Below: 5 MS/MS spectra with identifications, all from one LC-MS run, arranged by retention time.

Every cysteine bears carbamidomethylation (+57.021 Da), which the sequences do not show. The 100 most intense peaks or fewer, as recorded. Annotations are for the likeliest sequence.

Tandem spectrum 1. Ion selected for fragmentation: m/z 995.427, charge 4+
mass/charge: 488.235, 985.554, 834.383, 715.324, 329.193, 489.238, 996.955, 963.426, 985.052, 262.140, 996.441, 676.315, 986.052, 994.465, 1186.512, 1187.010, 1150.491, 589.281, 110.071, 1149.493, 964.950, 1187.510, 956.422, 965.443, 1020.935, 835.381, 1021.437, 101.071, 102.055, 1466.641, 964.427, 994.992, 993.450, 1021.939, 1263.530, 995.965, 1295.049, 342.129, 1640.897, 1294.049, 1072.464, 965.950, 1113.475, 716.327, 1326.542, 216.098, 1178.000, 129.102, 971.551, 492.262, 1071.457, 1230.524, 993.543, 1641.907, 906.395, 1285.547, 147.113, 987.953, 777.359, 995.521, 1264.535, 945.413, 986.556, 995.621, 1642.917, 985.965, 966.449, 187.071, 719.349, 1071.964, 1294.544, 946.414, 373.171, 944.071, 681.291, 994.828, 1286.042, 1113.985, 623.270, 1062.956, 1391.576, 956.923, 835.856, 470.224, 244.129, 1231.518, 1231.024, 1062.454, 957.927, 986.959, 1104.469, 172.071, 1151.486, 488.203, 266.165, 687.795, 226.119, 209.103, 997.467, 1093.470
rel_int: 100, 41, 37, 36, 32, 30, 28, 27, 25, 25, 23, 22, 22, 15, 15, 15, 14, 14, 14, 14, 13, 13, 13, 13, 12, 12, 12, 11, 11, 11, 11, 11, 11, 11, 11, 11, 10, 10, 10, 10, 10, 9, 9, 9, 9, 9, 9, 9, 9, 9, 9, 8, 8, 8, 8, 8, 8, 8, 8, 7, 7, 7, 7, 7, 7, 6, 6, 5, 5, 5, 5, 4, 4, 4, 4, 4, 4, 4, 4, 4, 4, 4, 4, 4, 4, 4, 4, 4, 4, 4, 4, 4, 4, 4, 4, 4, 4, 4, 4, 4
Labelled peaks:
  488.24 y4
  834.38 y8
  715.32 b6
  489.24 y4 isotope
  963.43 y9
  262.14 y2
  676.32 y6
  1186.51 b20^2
  1187.01 b20^2 isotope
  1150.49 y11 isotope
  589.28 y5
  110.07 imm H
  1149.49 y11
  1187.51 b20^2 2nd isotope
  956.42 b16^2
  1020.94 b17^2
  835.38 y8 isotope
  1021.44 b17^2 isotope
  101.07 imm Q
  102.06 imm E
  964.43 y9 isotope
  1021.94 b17^2 2nd isotope
  1263.53 y12
  1295.05 b22^2 2nd isotope
  342.13 b3-NH3
  1294.05 b22^2
  1072.46 b9
  1113.48 b19-NH3^2
  716.33 b6 isotope
  216.10 int. SQ
  1178.00 b20-NH3^2
  129.10 y1-H2O
  1071.46 b18^2
  147.11 y1
  777.36 y7
  1264.54 y12 isotope
  945.41 y9-H2O
  187.07 int. GE
  1071.96 b18^2 isotope
  1294.54 b22^2 isotope
  946.41 y9-H2O isotope
  373.17 y3-H2O
  1113.99 b19-NH3^2 isotope
  623.27 y12-H2O^2
  1062.96 b18-H2O^2 isotope
  1391.58 y13
  956.92 b16^2 isotope
  470.22 y4-H2O
  244.13 b2
  1062.45 b18-H2O^2
  172.07 int. NG
  1151.49 y11 2nd isotope
  488.20 b4
  226.12 b2-H2O
Putative IDs:
1. KDDENIPMETEETHLEETTESQQNGEEGTSTPEDK at M+1, 90%
PTMs: none | Calculated mass: 3976.6764 Da | Source protein: SWI/SNF-related matrix-associated actin-dependent regulator of chromatin subfamily E member 1 (SMARCE1, Q969G3) | Location: 333-367

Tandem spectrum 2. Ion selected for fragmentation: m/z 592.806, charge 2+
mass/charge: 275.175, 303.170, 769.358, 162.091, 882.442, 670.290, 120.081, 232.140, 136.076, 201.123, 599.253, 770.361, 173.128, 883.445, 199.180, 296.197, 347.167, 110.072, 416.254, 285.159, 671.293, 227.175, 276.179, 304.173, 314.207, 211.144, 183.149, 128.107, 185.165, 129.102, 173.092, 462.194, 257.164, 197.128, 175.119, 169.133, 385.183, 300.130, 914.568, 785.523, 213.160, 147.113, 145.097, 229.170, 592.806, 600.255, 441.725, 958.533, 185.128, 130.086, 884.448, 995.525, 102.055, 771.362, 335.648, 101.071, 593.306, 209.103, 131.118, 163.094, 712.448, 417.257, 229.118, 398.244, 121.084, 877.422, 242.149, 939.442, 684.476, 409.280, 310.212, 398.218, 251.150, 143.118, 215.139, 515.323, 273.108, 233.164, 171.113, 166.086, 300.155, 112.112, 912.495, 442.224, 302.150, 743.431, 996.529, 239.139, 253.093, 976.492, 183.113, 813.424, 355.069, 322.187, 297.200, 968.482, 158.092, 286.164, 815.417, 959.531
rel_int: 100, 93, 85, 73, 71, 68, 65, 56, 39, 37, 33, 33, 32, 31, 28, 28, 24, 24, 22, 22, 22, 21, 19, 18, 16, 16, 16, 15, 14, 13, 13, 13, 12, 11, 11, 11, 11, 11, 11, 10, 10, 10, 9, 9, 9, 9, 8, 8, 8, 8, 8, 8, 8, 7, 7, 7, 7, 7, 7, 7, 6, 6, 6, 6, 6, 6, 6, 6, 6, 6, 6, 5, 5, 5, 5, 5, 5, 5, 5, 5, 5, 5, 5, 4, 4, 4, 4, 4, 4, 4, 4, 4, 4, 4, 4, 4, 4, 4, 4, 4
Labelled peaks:
  275.18 a2
  303.17 b2
  769.36 y7
  162.09 a1
  882.44 y8
  670.29 y6
  120.08 imm F
  232.14 y2
  599.25 y5
  770.36 y7 isotope
  883.45 y8 isotope
  199.18 int. LI-CO
  347.17 y3
  110.07 imm H
  416.25 b3
  285.16 b2-H2O
  671.29 y6 isotope
  227.18 int. LI
  276.18 a2 isotope
  304.17 b2 isotope
  185.17 int. IV-CO
  462.19 y4
  175.12 y1
  385.18 y7^2
  300.13 y5^2
  213.16 int. IV
  592.81 precursor^2
  600.26 y5 isotope
  441.73 y8^2
  884.45 y8 2nd isotope
  995.53 y9
  771.36 y7 2nd isotope
  335.65 y6^2
  593.31 precursor^2 isotope
  209.10 int. AH
  163.09 a1 isotope
  417.26 b3 isotope
  398.24 b3-H2O
  121.08 imm F isotope
  143.12 int. VA-CO
  515.32 b4
  171.11 int. VA
  442.22 y8^2 isotope
  996.53 y9 isotope
  253.09 int. HD
  158.09 y1-NH3
  286.16 b2-H2O isotope
Putative IDs:
1. [Acetyl]-FLIVAHDDGR, 99%
PTMs: acetylation on the N-terminus | Calculated mass: 1183.5986 Da | Source protein: Fascin (FSCN1, Q16658) | Location: 91-100

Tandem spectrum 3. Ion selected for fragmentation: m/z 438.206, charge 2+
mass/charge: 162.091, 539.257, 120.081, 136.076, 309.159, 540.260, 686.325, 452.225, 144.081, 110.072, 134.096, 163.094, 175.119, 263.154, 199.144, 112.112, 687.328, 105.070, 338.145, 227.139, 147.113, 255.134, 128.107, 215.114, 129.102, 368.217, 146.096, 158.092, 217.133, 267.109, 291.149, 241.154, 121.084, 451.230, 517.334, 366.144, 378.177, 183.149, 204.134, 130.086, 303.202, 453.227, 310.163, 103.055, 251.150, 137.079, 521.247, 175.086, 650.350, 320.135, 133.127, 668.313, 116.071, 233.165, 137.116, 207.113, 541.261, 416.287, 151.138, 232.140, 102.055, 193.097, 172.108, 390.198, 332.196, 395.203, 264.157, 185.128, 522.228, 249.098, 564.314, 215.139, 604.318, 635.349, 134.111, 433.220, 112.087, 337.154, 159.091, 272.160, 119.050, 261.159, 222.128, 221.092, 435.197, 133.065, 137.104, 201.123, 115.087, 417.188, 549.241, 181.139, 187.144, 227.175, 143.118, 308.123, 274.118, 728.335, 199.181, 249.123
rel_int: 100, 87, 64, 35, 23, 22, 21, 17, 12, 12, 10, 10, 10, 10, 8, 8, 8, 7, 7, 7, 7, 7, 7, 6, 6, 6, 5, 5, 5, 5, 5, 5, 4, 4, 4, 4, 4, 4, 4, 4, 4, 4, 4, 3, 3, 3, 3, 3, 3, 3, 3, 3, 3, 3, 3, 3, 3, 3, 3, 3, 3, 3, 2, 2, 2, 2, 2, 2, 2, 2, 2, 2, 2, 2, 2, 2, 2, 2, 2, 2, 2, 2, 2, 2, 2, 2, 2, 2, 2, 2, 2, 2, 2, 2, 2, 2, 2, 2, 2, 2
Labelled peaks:
  162.09 a1
  539.26 y5
  120.08 imm F
  136.08 imm Y
  309.16 a2
  540.26 y5 isotope
  686.33 y6
  452.23 y4
  163.09 a1 isotope
  175.12 y1
  687.33 y6 isotope
  215.11 y2-NH3
  158.09 y1-NH3
  121.08 imm F isotope
  378.18 y3-NH3
  453.23 y4 isotope
  310.16 a2 isotope
  137.08 imm Y isotope
  521.25 y5-H2O
  668.31 y6-H2O
  541.26 y5 2nd isotope
  232.14 y2
  193.10 int. GY-CO
  395.20 y3
  522.23 y5-NH3
  112.09 imm R-NH3
  337.15 b2
  221.09 int. GY
  435.20 y4-NH3
  308.12 int. SGY
Putative IDs:
1. [Acetyl]-FFSGYGR, 99%
PTMs: acetylation on the N-terminus | Calculated mass: 874.3974 Da | Source protein: Serine/arginine-rich splicing factor 6 (SRSF6, Q13247) | Location: 21-27

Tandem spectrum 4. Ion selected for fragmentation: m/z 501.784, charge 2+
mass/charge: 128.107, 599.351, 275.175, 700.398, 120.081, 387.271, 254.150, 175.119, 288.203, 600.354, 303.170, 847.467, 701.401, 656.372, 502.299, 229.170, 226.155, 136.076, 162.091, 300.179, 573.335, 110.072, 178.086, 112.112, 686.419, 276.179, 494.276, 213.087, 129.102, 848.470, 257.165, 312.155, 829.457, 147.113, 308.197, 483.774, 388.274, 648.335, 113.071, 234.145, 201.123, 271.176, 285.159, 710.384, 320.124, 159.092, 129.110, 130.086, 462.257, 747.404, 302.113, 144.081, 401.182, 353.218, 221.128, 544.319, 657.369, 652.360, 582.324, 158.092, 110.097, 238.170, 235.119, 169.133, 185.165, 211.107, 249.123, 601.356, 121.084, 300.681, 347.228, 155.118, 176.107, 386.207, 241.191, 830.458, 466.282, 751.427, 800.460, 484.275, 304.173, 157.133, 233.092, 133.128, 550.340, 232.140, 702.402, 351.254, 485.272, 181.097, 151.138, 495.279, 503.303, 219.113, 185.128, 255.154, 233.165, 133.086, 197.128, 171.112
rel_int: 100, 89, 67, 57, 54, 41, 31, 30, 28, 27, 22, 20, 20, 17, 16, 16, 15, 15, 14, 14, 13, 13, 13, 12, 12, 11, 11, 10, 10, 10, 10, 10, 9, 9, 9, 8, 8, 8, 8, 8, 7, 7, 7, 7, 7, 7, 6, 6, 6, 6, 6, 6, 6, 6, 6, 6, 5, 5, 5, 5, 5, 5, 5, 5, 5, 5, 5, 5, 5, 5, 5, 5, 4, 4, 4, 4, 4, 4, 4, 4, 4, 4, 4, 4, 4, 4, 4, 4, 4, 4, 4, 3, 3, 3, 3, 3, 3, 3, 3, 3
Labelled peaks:
  128.11 a1
  599.35 y5
  275.18 a2
  700.40 y6
  120.08 imm F
  387.27 y3
  175.12 y1
  288.20 y2
  600.35 y5 isotope
  303.17 b2
  847.47 y7
  701.40 y6 isotope
  300.18 y5^2
  276.18 a2 isotope
  213.09 int. PD
  848.47 y7 isotope
  312.16 int. PDV
  829.46 y7-H2O
  388.27 y3 isotope
  271.18 y2-NH3
  285.16 b2-H2O
  129.11 a1 isotope
  221.13 int. FT-CO
  582.32 y5-NH3
  158.09 y1-NH3
  249.12 int. FT
  601.36 y5 2nd isotope
  121.08 imm F isotope
  300.68 y5^2 isotope
  386.21 b3-H2O
  830.46 y7-H2O isotope
  304.17 b2 isotope
  702.40 y6 2nd isotope
  485.27 y4-NH3
Putative IDs:
1. [Acetyl]-LFTPDVIR, 99%
PTMs: acetylation on the N-terminus | Calculated mass: 1001.5546 Da | Source protein: NAD-dependent malic enzyme, mitochondrial (ME2, P23368) | Location: 398-405

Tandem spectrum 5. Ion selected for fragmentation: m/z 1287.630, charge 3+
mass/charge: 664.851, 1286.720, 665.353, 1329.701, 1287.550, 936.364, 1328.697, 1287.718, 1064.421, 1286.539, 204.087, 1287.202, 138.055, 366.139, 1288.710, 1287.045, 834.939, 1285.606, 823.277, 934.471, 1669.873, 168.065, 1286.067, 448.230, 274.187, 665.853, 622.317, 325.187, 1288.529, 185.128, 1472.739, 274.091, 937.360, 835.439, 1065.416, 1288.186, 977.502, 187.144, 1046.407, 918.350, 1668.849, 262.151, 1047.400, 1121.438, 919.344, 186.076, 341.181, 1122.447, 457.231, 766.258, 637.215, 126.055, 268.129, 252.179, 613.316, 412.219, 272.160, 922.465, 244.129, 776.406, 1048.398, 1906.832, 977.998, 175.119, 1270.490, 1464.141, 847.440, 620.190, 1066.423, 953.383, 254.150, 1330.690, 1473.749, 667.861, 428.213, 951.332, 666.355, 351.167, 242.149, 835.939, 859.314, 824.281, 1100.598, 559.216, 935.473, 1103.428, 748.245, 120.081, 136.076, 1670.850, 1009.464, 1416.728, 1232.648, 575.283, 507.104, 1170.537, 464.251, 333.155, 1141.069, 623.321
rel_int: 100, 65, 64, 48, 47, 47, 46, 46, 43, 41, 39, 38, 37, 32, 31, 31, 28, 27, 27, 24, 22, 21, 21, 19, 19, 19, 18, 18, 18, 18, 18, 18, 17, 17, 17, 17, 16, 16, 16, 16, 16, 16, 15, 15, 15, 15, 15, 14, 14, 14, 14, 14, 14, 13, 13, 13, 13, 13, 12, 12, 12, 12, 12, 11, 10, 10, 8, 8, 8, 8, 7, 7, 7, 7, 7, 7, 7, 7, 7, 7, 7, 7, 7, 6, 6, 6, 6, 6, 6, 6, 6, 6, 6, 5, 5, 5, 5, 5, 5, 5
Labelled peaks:
  664.85 y13^2
  665.35 y13^2 isotope
  1329.70 y13 isotope
  1328.70 y13
  834.94 y17^2
  934.47 y9
  448.23 y3
  665.85 y13^2 2nd isotope
  325.19 b4-H2O
  185.13 b2
  1472.74 y15
  835.44 y17^2 isotope
  977.50 y20^2
  262.15 y2
  341.18 int. PVGS
  272.16 int. LAS
  244.13 int. VGS
  776.41 y7
  978.00 y20^2 isotope
  175.12 y1
  847.44 y8
  254.15 int. PVG
  1473.75 y15 isotope
  666.36 y13^2 3rd isotope
  835.94 y17^2 2nd isotope
  935.47 y9 isotope
  120.08 imm F
  136.08 imm Y
Putative IDs:
1. ALASIYSPDHTNNSFSSNPSTPVGSPPSLSAGTAVWSR at M+1, 85%
PTMs: none | Calculated mass: 3858.8449 Da | Source protein: Transcription factor 4 (TCF4, P15884) | Location: 327-364

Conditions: Material from Homo sapiens was analysed. Digestion of the proteins employed trypsin. For these spectra the fragmentation method was HCD.